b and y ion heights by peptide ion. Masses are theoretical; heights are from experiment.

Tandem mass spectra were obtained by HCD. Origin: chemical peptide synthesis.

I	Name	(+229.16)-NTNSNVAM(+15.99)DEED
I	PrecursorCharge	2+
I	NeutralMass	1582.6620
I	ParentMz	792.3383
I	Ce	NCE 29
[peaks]
134.045:6 <y1>
263.087:6 <y2>
344.213:6 <b1>
445.261:4 <b2>
507.157:7 <y4>
559.304:11 <b3>
646.336:10 <b4>
654.192:8 <y5>
725.229:12 <y6>
760.379:54 <b5>
824.298:2 <y7>
859.447:100 <b6>
930.484:66 <b7>
1077.520:28 <b8>
1192.547:9 <b9>
1321.589:10 <b10>

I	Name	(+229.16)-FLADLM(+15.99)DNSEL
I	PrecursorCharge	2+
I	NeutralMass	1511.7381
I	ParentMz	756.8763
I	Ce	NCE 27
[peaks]
132.102:4 <y1>
261.145:9 <y2>
348.177:10 <y3>
377.239:9 <b1>
490.323:14 <b2>
561.360:25 <b3>
577.246:4 <y5>
676.387:59 <b4>
789.471:100 <b5>
936.506:98 <b6>
1051.533:35 <b7>
1165.576:40 <b8>
1252.608:20 <b9>

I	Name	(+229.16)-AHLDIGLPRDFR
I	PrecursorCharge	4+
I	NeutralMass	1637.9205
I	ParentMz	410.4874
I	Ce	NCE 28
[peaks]
175.119:4 <y1>
219.637:35 <b2(2+)>
276.179:6 <b3(2+)>
301.207:20 <b1>
322.187:76 <y2>
333.692:60 <b4(2+)>
345.688:4 <y5(2+)>
390.234:3 <b5(2+)>
401.228:4 <y10(3+)>
402.230:2 <y6(2+)>
418.745:14 <b6(2+)>
430.741:40 <y7(2+)>
437.214:2 <y3>
438.266:100 <b2>
439.921:13 <b10(3+)>
446.914:3 <y11(3+)>
475.287:1 <b7(2+)>
487.283:62 <y8(2+)>
544.796:85 <y9(2+)>
551.350:1 <b3>
601.338:17 <y10(2+)>
666.377:5 <b4>

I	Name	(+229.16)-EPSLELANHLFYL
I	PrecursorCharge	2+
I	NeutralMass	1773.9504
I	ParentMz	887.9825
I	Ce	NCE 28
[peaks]
295.165:2 <y2>
359.213:10 <b1>
610.827:78 <b9(2+)>
667.369:100 <b10(2+)>
692.377:5 <y5>
740.904:99 <b11(2+)>
785.424:7 <b5>
822.435:43 <b12(2+)>
898.508:4 <b6>
969.545:11 <b7>
1083.588:24 <b8>
1416.752:3 <y12>

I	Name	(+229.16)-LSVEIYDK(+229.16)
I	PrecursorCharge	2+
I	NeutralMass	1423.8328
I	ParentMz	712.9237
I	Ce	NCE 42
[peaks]
343.254:55 <b1>
376.276:100 <y1>
430.286:64 <b2>
491.303:22 <y2>
529.355:23 <b3>
654.366:30 <y3>
658.397:77 <b4>
767.450:15 <y4>
771.481:20 <b5>
896.493:10 <y5>
934.545:4 <b6>
995.561:5 <y6>
1049.572:12 <b7>
1082.593:9 <y7>

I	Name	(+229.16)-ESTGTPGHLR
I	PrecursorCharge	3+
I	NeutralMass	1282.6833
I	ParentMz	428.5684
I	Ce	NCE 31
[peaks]
175.119:35 <y1>
213.135:8 <y3(2+)>
241.645:6 <y4(2+)>
288.203:10 <y2>
290.172:38 <y5(2+)>
359.213:13 <b1>
419.730:3 <y8(2+)>
425.262:15 <y3>
446.245:13 <b2>
482.283:51 <y4>
547.292:21 <b3>
579.336:100 <y5>
604.314:64 <b4>
680.384:4 <y6>
705.362:19 <b5>